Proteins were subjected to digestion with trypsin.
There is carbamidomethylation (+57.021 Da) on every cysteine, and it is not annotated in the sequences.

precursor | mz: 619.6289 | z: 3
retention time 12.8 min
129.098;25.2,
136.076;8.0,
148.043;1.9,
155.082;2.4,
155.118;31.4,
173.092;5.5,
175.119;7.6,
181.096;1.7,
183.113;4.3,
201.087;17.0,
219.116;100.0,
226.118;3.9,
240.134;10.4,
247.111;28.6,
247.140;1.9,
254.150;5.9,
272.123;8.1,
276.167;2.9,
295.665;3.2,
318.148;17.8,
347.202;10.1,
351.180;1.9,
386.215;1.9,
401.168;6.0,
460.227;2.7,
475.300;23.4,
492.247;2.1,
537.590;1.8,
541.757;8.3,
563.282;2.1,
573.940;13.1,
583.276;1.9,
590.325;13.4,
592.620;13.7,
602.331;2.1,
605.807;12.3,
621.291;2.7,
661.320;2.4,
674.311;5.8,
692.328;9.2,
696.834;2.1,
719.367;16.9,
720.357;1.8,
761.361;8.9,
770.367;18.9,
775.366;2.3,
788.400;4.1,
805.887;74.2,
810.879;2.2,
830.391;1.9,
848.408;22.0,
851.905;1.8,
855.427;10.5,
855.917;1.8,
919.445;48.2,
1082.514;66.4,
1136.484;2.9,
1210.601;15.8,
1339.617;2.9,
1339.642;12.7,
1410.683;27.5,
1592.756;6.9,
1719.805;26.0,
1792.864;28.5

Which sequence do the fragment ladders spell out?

The precursor at m/z 619.6289 with charge 3+ has a neutral mass of 1855.865 Da.

The y series is read from the C-terminus and starts from water plus a proton (19.018):
y1 175.119: +156.101 = R
y2 276.167: +101.048 = T
y3 347.202: +71.035 = A
y4 475.300: +128.098 = K
y5 590.325: +115.025 = D
y6 719.367: +129.042 = E
y7 848.408: +129.041 = E
y8 919.445: +71.037 = A
y9 1082.514: +163.069 = Y
y10 1210.601: +128.087 = K
y11 1339.642: +129.041 = E
y12 1410.683: +71.041 = A
Last y ion to MH+: 446.19 = residues not identified by this step

b series | from N-terminus | start H+ (1.007):
b2 247.111: +246.104 = a gap that fits M(+15.99) + V (order open)
b3 318.148: +71.037 = A
b? 775.366: +457.218 = residues not identified by this step

The complement of y 1410.683 lies 129.05 from b 318.148: E

What the steps support is [246.104 Da]AEAEKYAEEDKATR; they leave the rest open.

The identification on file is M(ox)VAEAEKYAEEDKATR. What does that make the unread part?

Gap 246.104 -> M(ox)V (246.104)
The whole peptide comes to 1855.862 Da, against 1855.865 measured.

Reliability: secure
Explained peaks:
175.12  y_1
276.17  y_2
347.20  y_3
475.30  y_4
590.33  y_5
295.67  y_5^2+
719.37  y_6
848.41  y_7
919.45  y_8
460.23  y_8^2+
1082.51  y_9
541.76  y_9^2+
1210.60  y_10
605.81  y_10^2+
1339.64  y_11
1410.68  y_12
770.37  y_13^2+
805.89  y_14^2+
537.59  y_14^3+
855.43  y_15^2+
247.11  b_2
318.15  b_3
775.37  b_7
351.18  y_6-H2O^2+
830.39  y_7-H2O
661.32  y_11-H2O^2+
696.83  y_12-H2O^2+
761.36  y_13-H2O^2+
1592.76  y_14-H2O
183.11  b_2-CH4SO
254.15  b_3-CH4SO
219.12  a_2
155.08  int. AT-H2O
173.09  int. AT
201.09  int. AE
272.12  int. AEA
401.17  int. AEAE
492.25  int. AEKY
136.08  Imm-Y